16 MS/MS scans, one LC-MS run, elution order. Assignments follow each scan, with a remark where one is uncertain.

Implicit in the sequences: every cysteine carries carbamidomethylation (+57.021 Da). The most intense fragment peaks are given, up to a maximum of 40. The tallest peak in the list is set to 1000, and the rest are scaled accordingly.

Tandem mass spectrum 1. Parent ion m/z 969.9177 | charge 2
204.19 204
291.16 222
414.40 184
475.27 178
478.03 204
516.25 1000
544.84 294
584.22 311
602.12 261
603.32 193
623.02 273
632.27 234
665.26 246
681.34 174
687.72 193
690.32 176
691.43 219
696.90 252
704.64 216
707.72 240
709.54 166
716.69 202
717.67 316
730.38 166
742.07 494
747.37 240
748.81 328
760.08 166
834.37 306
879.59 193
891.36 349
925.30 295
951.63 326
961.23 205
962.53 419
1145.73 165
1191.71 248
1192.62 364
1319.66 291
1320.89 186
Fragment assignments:
516.25 → y6
962.53 → y12
1192.62 → b14
891.36 → y11
834.37 → y10
1319.66 → y16
623.02 → y15-H2O++
602.12 → b7-H2O
1191.71 → y14
747.37 → y9
632.27 → y15++
291.16 → y3
961.23 → prec-H2O++
204.19 → y2
414.40 → b5-H2O
690.32 → y8
730.38 → b9-H2O or y9-NH3
Candidate: SGTAN(deam)STGANDAGSGSSPGASGK (80%) or SGTANSTGAN(deam)DAGSGSSPGASGK (5%)
The doubt is over which residue is modified.

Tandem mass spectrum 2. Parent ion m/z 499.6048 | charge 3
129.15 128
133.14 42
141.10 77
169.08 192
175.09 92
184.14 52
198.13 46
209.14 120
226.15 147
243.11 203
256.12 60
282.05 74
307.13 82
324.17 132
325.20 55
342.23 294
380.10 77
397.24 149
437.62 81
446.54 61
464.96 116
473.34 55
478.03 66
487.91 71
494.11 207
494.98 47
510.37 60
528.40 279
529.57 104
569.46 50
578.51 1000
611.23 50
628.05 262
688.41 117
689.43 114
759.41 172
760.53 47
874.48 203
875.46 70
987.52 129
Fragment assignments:
578.51 → y10++
342.23 → b3
528.40 → y4
628.05 → y11++
243.11 → b2
874.48 → y7
759.41 → y6
226.15 → b2-NH3
324.17 → b3-H2O
987.52 → y8
688.41 → y5
529.57 → y4 iso1
175.09 → y1
437.62 → y7++
380.10 → y6++
875.46 → y7 iso1
760.53 → y6 iso1
Candidate: NKVPALN(deam)ACPQKR (99%)

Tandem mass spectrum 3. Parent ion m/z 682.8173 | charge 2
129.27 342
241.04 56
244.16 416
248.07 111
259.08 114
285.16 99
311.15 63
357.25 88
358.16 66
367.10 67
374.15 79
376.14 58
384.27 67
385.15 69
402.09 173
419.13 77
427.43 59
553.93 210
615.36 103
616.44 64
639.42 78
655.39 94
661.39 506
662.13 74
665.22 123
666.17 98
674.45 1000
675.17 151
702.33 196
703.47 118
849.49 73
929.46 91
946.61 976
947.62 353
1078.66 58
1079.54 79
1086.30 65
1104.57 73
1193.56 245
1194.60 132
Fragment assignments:
946.61 → y9
244.16 → y2
947.62 → y9 iso1
1193.56 → y11
553.93 → y10++
702.33 → y7
402.09 → b3-NH3
1194.60 → y11 iso1
703.47 → y7 iso1
259.08 → b2
615.36 → y6
929.46 → y9-NH3
419.13 → b3
849.49 → y8
1104.57 → b10-NH3
241.04 → b2-H2O
Candidate: K(carb)SCPFSGENAPK (55%) or (carb)-KSCPFSGENAPK (35%)
The doubt is over which residue is modified.

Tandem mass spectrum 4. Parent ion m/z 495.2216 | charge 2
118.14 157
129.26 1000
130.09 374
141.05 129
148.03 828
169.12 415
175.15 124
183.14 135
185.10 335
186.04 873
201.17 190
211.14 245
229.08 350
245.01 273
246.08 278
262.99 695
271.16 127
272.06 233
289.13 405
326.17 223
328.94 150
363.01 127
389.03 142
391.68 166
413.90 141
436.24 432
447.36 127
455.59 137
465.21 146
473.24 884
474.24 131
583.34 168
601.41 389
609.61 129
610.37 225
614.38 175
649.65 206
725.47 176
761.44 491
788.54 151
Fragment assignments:
473.24 → y4
148.03 → y1
262.99 → y2
761.44 → y6
601.41 → y5
229.08 → b2
245.01 → y2-H2O
211.14 → b2-H2O
201.17 → a2
614.38 → b5
583.34 → y5-H2O
389.03 → b3
474.24 → y4 iso1
Candidate: (carb)-GQCKPLDE (90%)

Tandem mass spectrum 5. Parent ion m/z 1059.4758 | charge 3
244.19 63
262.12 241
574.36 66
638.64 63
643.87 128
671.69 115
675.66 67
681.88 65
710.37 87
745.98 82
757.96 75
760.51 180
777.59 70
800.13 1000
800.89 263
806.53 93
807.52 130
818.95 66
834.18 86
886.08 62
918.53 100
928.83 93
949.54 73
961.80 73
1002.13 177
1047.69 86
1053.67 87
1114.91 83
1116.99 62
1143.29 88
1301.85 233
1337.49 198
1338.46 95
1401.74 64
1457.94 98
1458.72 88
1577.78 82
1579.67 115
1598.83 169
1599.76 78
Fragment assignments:
800.13 → y16++
262.12 → y2
1301.85 → y28++
1337.49 → y29++
760.51 → b8
1002.13 → y32+++
1598.83 → y16
643.87 → y12++
918.53 → y8
1457.94 → b32++ or y31-H2O++
928.83 → y19++
806.53 → y26+++
1143.29 → y25++
1047.69 → y9
1114.91 → y24++
1577.78 → b18
1599.76 → y16 iso1
574.36 → b6
Candidate: GDAMKAGEMGGGSGNTGVPGASPAAEGNKNQDSR via the M+1 peak (75%) or GDAMKAGEMGGGSGN(deam)TGVPGASPAAEGNKNQDSR (10%)
The extra dalton could be deamidation or an isotope peak.

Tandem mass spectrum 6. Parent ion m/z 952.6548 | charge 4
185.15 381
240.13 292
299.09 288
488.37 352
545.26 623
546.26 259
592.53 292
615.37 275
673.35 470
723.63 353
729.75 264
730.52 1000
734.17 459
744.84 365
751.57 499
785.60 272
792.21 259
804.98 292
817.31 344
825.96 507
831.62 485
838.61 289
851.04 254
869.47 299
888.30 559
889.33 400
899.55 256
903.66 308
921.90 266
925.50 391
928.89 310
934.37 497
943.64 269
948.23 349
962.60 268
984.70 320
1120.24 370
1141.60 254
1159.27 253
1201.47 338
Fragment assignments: nothing assigned
Candidate: no peptide assigned

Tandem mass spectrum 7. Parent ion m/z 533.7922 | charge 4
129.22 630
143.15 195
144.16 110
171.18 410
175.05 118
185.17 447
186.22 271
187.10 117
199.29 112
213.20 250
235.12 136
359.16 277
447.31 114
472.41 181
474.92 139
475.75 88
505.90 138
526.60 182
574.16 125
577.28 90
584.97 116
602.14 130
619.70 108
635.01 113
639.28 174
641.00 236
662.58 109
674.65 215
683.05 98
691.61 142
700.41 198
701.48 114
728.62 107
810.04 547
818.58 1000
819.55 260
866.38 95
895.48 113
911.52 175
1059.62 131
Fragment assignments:
818.58 → y16++
185.17 → a2
359.16 → y3
213.20 → b2
641.00 → y19+++
472.41 → y4
1059.62 → y10
175.05 → y1
Candidate: LVVGKPGLDGHSN(deam)GAEQIALR (75%) or LVVGKPGLDGHSNGAEQ(deam)IALR (5%)
The doubt is over which residue is modified.

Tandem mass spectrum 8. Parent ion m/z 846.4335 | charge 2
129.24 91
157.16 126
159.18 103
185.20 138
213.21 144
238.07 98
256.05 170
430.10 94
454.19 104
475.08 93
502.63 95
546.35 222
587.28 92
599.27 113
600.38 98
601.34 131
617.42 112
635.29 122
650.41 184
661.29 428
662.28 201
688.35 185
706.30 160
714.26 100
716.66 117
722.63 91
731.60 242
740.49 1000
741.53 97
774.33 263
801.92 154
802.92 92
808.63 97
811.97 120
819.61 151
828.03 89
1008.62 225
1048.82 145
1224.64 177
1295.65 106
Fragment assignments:
740.49 → y14++
661.29 → y6
774.33 → y7
1008.62 → y9
546.35 → y5
662.28 → y6 iso1
1224.64 → y11
213.21 → b2
185.20 → a2
157.16 → y1-H2O
1295.65 → y12
Candidate: IVPSASEYAIN(deam)ASNVR (98%)

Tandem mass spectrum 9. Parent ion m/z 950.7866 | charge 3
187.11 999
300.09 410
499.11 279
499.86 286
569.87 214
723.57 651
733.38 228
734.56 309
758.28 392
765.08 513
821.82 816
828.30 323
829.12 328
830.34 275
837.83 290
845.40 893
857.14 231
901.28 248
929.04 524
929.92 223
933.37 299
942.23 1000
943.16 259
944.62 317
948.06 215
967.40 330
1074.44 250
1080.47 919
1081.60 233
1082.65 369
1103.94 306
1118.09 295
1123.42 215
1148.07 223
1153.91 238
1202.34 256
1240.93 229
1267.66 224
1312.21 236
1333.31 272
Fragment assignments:
187.11 → y2
765.08 → b23+++
300.09 → b3
1082.65 → y11-H2O
944.62 → b19++
499.11 → b6
901.28 → y28-H2O+++
1240.93 → y25++
733.38 → b8
Candidate: MPAAGAFSPQYGELN(deam)GSAHGPIHVAAMPA (25%) or MPAAGAFSPQYGELNGSAHGPIHVAAMPA via the M+1 peak (10%)

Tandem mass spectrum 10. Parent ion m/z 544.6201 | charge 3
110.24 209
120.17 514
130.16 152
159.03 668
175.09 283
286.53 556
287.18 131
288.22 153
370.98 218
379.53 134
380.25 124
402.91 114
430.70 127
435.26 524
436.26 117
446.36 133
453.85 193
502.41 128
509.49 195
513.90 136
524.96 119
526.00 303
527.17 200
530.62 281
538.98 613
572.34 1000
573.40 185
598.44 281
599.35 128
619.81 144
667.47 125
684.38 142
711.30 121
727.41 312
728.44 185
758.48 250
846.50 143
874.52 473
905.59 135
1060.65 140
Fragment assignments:
572.34 → y4
159.03 → imm(W)
538.98 → prec-H2O+++
435.26 → y3
120.17 → imm(F)
874.52 → b7
727.41 → b6
175.09 → y1
530.62 → b8++
598.44 → b5
758.48 → y5
110.24 → imm(H)
728.44 → b6 iso1
573.40 → y4 iso1
288.22 → y2
1060.65 → b8
905.59 → y6
436.26 → y3 iso1
Candidate: (carb)-LREGVEFWHFLR (40%)

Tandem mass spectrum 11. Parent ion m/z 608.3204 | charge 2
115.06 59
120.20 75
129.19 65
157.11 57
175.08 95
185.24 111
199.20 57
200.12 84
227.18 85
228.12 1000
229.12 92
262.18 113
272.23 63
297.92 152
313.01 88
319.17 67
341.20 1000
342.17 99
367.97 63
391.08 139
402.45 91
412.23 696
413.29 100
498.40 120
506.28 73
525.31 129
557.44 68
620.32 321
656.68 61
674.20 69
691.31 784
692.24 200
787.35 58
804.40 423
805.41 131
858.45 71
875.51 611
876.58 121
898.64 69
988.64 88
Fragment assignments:
228.12 → b2
341.20 → b3
691.31 → y6
412.23 → b4
875.51 → y8
804.40 → y7
620.32 → y5
692.24 → y6 iso1
391.08 → y3
805.41 → y7 iso1
525.31 → b5
876.58 → y8 iso1
262.18 → y2
413.29 → b4 iso1
175.08 → y1
988.64 → y9
200.12 → a2
506.28 → y4
858.45 → y8-NH3
674.20 → y6-NH3
115.06 → b1
787.35 → y7-NH3
157.11 → y1-H2O
Candidate: (carb)-ALLAIANDESR (90%)

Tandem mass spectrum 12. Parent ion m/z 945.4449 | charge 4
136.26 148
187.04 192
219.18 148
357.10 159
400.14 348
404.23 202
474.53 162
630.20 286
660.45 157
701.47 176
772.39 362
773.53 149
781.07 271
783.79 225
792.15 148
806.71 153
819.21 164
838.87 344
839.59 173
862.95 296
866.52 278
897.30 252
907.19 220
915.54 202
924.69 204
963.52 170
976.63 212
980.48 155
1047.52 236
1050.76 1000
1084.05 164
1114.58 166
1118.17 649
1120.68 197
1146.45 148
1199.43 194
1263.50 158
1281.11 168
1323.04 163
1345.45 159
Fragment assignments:
772.39 → y8
630.20 → y6
404.23 → y4
1199.43 → b22++
701.47 → y7
1345.45 → b24++
1263.50 → y22++
773.53 → y8 iso1
Candidate: YDKAGPGGTGADYLNCPMDREQYEAFVAALIAGEK via the M+1 peak (55%)

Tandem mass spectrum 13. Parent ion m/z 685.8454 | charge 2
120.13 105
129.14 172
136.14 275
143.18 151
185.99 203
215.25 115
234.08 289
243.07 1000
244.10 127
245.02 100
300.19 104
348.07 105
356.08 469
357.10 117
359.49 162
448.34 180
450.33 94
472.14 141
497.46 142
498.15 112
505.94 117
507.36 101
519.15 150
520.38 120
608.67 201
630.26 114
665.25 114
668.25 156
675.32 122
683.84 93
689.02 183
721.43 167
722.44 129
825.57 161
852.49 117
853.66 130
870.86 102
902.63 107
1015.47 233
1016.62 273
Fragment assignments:
243.07 → b3
356.08 → b4
234.08 → y2
136.14 → imm(Y)
1015.47 → y8
185.99 → b2
448.34 → y4
129.14 → y1-H2O
721.43 → y6
519.15 → b5
852.49 → y7
357.10 → b4 iso1
215.25 → a3
Candidate: (carb)-AAGLYMICTISK (90%)

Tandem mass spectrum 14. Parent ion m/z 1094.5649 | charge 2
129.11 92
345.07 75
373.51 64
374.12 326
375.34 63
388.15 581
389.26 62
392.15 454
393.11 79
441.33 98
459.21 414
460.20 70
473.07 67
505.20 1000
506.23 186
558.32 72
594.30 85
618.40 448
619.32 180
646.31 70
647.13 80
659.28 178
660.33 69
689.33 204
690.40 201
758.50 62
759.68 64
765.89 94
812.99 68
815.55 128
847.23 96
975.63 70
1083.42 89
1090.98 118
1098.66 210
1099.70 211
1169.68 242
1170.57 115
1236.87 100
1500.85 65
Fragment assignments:
505.20 → b5
388.15 → y4
392.15 → b4
618.40 → b6
459.21 → y5
374.12 → b4-H2O
1169.68 → y13
1098.66 → y12
689.33 → b7
506.23 → b5 iso1
619.32 → b6 iso1
659.28 → y7
815.55 → b9-H2O
1170.57 → y13 iso1
441.33 → y5-H2O
129.11 → y1-H2O
393.11 → b4 iso1
558.32 → y6
460.20 → y5 iso1
660.33 → y7 iso1
389.26 → y4 iso1
Candidate: (carb)-GFSGLIASGSVAPGDAVTVAPSGK (40%)

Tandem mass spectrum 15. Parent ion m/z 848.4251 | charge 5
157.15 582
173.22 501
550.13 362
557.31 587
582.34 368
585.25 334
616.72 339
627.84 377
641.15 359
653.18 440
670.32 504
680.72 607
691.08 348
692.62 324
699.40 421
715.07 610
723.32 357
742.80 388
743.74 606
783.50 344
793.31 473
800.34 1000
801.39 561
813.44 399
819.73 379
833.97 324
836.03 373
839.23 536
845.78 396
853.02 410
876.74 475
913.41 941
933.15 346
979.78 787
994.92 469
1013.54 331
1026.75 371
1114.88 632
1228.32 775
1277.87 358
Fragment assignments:
800.34 → y22+++
1228.32 → y23++
1114.88 → y20++
715.07 → y14++
743.74 → y20+++
157.15 → a2 or y1-H2O
1277.87 → y24++
933.15 → y17++
Candidate: AITPDRWLNEGETVTVGGLTFDIWHAPGHSPGSVVFMSR via the M+1 peak (75%) or AITPDRWLN(deam)EGETVTVGGLTFDIWHAPGHSPGSVVFMSR (10%)
The extra dalton could be deamidation or an isotope peak.

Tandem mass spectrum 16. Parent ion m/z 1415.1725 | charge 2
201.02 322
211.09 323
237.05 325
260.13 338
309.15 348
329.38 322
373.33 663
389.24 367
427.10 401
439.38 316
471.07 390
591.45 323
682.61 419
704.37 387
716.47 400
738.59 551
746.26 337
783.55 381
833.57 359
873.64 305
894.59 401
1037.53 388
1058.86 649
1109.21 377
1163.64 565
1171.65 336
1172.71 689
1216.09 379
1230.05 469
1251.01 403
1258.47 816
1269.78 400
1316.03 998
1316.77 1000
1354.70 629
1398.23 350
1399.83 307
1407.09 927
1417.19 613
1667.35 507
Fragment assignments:
1407.09 → prec-NH3++
373.33 → y3 or b4
1163.64 → b11
738.59 → y6
260.13 → y2
1171.65 → y20++
591.45 → y5
201.02 → b2
Candidate: AEN(deam)GDTAFLDKPESEEEEVFFALLK (80%)

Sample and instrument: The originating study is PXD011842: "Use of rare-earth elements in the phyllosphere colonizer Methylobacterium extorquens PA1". The origin of the sample is Methylorubrum extorquens PA1. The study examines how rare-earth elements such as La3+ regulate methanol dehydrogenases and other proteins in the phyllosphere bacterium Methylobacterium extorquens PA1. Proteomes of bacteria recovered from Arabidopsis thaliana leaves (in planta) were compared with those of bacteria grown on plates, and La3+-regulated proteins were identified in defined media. Recorded for this sample: strain: PA1; material: bacterial cells. Digestion of the proteins employed trypsin. How were the spectra acquired? On Orbitrap Fusion, using HCD. Fragments were measured at unit resolution, so match them within 0.5 m/z.